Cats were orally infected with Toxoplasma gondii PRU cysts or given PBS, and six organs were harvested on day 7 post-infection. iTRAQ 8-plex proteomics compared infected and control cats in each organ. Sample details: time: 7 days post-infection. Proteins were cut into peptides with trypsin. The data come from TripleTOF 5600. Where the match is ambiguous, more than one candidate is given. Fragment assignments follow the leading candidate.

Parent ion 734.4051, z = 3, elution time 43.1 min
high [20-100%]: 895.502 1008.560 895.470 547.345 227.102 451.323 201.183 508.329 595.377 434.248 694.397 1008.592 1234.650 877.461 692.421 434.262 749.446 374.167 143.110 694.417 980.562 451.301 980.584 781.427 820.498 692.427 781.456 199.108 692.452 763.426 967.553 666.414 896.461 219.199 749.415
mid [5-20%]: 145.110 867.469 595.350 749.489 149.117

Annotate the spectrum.
y1 +K(itraq8) 451.323 | y3 +SG 595.377 | y4 +P 692.427 | y5 +G 749.446 | y6 +A 820.498 | y7 +F 967.553 | b1 +(itraq8)-E 434.262 | b2 +L 547.345 | b3 +F 694.417 | b4 +S 781.427 | b5 +N 895.470 | b6 +L 1008.560 | b8 +PE 1234.650 | b4-H2O 763.426 | b5-H2O 877.461 | a3 666.414 | int PE-CO 199.108 | int PE 227.102

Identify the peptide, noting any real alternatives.
(itraq8)-ELFSNLPEFAGPSGK(itraq8) - confident, 99%

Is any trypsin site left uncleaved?
No.

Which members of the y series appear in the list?
y1, y3, y4, y5, y6 and y7.

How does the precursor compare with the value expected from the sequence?
The computed m/z is 734.4069; the error is therefore -2.5 ppm.